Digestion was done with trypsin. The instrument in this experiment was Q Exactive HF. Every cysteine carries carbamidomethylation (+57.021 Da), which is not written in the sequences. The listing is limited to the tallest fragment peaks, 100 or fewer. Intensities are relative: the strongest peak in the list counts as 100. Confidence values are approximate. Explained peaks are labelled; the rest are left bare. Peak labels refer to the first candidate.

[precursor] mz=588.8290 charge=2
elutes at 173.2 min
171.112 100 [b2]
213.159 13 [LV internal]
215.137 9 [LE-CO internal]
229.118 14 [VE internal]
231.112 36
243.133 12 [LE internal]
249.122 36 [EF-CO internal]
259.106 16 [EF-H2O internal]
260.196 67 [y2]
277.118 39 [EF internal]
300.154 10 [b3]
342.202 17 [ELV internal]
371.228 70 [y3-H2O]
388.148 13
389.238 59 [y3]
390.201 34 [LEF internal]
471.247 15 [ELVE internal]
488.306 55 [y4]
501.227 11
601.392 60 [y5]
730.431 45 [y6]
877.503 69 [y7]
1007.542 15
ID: GLEFELVEIK - 99%
PTMs: none; Calculated monoisotopic mass: 1175.6438 Da; Intensity explained: 91%; Cleavages seen: 7 of 9; Precursor neutral mass: 1175.643 Da; Stretches of unproven order: G1-L2, I9-K10